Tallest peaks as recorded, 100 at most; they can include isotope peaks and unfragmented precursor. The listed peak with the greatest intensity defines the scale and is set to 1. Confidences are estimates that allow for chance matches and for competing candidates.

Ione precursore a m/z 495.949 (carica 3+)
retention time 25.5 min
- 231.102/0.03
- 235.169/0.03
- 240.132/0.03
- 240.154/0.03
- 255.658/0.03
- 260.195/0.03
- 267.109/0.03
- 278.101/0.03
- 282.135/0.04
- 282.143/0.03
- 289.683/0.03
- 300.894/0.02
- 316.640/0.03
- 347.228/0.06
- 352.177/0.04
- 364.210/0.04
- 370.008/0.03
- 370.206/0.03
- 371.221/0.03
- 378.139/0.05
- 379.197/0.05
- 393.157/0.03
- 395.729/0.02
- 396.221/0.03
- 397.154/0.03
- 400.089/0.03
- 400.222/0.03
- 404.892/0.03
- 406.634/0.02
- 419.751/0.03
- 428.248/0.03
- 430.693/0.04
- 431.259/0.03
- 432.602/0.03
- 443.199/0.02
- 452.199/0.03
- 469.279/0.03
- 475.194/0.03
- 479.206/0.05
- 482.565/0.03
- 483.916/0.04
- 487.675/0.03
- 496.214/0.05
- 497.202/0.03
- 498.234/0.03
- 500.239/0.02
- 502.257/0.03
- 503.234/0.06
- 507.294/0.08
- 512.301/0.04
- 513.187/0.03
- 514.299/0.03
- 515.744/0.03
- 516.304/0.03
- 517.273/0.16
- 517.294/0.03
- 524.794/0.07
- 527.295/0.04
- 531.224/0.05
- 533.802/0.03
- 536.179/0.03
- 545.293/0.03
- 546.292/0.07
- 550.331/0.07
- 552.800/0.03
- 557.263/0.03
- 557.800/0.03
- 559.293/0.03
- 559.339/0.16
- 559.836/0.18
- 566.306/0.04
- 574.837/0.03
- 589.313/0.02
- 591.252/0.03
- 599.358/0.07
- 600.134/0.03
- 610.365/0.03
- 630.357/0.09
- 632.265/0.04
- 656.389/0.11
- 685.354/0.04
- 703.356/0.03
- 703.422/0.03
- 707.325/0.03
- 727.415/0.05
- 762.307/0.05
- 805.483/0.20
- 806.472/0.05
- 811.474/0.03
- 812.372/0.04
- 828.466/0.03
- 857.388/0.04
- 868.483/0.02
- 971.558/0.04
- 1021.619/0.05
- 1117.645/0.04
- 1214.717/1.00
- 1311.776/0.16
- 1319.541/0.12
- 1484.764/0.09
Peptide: SSPPPSKPVYVSIK (fairly high)
PTMs: none
Monoisotopic mass: 1484.8239 Da
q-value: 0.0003
From protein: TonB accessory protein exbD (exbD, A0A0H3C9Q8)
Species: Caulobacter vibrioides
Observed mass: 1484.825 Da
Residues whose order the peaks leave open: P5-K7, P8-V11, I13-K14
Identified fragments: 260.195 is y_2, 347.228 is y_3, 805.483 is y_7, 1117.645 is y_10, 559.339 is y_10(2+), 1214.717 is y_11, 1311.776 is y_12, 656.389 is y_12(2+), 550.331 is y_10-H2O(2+), 599.358 is y_11-NH3(2+), 379.197 is internal SPPP, 507.294 is internal PPPSK, 546.292 is internal PVYVS, 559.836 is y_10(2+) M+1

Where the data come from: Organism(s): Caulobacter vibrioides NA1000. Experimental condition: strain: NA1000; material: whole cells. Protein digestion was performed with trypsin. The mass spectrometer was timsTOF Pro.